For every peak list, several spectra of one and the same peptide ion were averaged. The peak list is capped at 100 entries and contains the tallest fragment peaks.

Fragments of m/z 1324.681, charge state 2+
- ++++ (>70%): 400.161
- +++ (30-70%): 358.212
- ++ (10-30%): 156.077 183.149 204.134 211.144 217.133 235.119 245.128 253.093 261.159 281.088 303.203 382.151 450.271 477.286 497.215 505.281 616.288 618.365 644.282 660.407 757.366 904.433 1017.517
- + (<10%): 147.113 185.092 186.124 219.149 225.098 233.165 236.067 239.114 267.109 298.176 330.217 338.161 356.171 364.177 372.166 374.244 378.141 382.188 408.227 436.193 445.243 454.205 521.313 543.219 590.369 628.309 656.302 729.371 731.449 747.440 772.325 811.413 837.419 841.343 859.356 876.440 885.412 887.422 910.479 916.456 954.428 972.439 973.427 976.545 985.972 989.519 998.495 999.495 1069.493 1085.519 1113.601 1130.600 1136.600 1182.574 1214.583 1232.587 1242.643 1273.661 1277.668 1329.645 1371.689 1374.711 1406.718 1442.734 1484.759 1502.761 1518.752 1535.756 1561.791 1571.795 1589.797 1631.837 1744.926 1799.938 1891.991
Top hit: FDHPFLFIIFEEHTQSPIFVGK
P(correct): 50%
Also possible: FDHPFLFIIFEEHTQSPLFVGK (50%)
Annotation (best match):
* 147.113 = y1
* 183.149 = int(PI-28)
* 185.092 = int(SP)
* 186.124 = y2-18
* 204.134 = y2
* 211.144 = int(PI)
* 217.133 = int(PF-28)
* 225.098 = int(DH-28)
* 233.165 = int(FL-28)
* 235.119 = int(HP)
* 239.114 = int(HT)
* 245.128 = int(PF)
* 253.093 = int(DH)
* 261.159 = int(FL)
* 267.109 = int(EH)
* 298.176 = int(SPI)
* 303.203 = y3
* 358.212 = int(PFL)
* 372.166 = a3
* 374.244 = int(LFI)
* 382.151 = b3-18
* 382.188 = int(HPF)
* 400.161 = b3
* 408.227 = int(FLF)
* 445.243 = int(SPIF)
* 450.271 = y4
* 454.205 = int(HTQS)
* 497.215 = b4
* 505.281 = int(PFLF)
* 521.313 = int(FLFI)
* 543.219 = int(FEEH)
* 616.288 = a5
* 618.365 = int(PFLFI)
* 644.282 = b5
* 660.407 = y6
* 729.371 = a6
* 731.449 = int(PFLFII)
* 747.440 = y7
* 757.366 = b6
* 876.440 = a7
* 904.433 = b7
* 976.545 = y9
* 985.972 = b16-18^2
* 989.519 = a8
* 1017.517 = b8
* 1113.601 = y10
* 1130.600 = b9
* 1242.643 = y11
* 1277.668 = b10
* 1371.689 = y12
* 1406.718 = b11
* 1518.752 = y13
* 1535.756 = b12
* 1631.837 = y14
* 1744.926 = y15
* 1891.991 = y16

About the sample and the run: Species: Mus musculus. Fragmented by HCD.